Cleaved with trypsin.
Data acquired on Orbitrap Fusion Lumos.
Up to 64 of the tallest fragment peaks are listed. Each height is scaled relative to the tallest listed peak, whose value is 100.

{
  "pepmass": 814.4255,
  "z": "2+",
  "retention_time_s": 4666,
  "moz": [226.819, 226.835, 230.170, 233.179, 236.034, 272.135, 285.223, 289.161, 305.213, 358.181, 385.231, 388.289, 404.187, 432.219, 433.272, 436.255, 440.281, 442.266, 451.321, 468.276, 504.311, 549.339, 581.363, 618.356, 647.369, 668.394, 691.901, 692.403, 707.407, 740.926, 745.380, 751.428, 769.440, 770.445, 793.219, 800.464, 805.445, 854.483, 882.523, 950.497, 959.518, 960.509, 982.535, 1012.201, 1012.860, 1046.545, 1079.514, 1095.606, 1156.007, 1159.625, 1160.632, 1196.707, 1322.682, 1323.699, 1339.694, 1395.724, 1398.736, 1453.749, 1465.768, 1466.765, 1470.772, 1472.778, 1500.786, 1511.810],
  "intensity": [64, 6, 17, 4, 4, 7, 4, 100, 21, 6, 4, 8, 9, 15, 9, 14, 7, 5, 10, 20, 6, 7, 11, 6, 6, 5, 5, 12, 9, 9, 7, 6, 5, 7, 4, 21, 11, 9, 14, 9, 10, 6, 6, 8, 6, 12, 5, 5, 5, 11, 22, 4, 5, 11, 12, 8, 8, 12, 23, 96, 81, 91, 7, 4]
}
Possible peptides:
1. [TMTpro]-MLSAFQLEN[Deamidated]NR - 99%
Modified residues: a TMTpro tag on the N-terminus and deamidation on N9
Formula: C64[13C]7H115N17[15N]2O22S
Calculated mass: 1626.8360 Da
Error: +0.3 ppm
Matched intensity: 23%
Bond coverage: 9 of 10
Ions assigned:
ion	m/z
y2	289.161
y3	404.187
y9	1079.514
b1	436.255
b2	549.339
b4	707.407
b5	854.483
b6	982.535
b7	1095.606
b9	1339.694
b10	1453.749
y2-NH3	272.135
b3-H2O	618.356
tag ion	305.213